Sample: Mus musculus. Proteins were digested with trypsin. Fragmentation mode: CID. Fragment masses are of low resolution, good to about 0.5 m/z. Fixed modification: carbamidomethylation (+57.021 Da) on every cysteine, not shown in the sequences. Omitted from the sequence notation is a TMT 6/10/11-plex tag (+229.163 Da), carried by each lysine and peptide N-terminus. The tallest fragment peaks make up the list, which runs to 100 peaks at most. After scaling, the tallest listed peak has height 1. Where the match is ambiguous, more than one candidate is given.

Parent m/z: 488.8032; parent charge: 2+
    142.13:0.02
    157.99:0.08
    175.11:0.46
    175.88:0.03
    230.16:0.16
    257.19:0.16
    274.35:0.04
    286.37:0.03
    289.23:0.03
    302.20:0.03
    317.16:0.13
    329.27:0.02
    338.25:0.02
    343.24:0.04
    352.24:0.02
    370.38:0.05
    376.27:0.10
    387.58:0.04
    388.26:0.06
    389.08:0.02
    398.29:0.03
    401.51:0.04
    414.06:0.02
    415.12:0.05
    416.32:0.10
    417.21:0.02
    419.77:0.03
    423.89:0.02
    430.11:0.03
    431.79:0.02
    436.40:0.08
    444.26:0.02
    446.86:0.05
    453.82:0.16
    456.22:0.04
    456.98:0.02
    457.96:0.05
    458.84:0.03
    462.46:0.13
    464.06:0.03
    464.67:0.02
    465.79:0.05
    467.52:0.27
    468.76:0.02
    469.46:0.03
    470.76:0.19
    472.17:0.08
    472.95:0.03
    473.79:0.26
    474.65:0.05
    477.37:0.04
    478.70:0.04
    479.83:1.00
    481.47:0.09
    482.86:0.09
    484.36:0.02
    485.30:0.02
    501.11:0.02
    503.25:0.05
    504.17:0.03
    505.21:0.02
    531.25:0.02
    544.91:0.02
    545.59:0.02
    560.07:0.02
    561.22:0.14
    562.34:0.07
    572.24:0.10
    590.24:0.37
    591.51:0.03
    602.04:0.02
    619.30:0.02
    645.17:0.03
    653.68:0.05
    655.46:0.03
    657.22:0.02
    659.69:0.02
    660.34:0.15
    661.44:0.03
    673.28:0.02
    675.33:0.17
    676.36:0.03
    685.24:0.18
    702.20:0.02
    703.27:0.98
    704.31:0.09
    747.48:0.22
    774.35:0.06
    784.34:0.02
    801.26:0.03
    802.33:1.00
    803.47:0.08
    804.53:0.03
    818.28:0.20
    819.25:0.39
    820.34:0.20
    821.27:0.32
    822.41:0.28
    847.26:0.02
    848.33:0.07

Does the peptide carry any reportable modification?
No.

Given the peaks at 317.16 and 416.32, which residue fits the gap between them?
gap=99.16; residue=valine (V); residue mass=99.07

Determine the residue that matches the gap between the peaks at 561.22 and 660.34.
The step is 99.12; valine (V) has residue mass 99.07 and matches it.

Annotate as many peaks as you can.
175.11 (y1), 561.22 (y5), 660.34 (y6), 317.16 (b1), 416.32 (b2), 503.25 (b3), 590.24 (b4), 703.27 (b5), 802.33 (b6), 157.99 (y1-NH3), 456.22 (y4-H2O), 398.29 (b2-H2O), 572.24 (b4-H2O), 685.24 (b5-H2O), 784.34 (b6-H2O), 289.23 (a1), 388.26 (a2), 675.33 (a5), 479.83 (precursor-H2O 2+), 417.21 (b2 isotope), 661.44 (y6 isotope), 704.31 (b5 isotope), 803.47 (b6 isotope)

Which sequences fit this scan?
* SVSSIVR: 99%

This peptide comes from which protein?
Kinesin-like protein KIF21B (Kif21b, Q9QXL1), residues 866 to 872.

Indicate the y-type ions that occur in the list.
y1, y5 and y6.

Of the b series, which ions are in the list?
b1, b2, b3, b4, b5 and b6.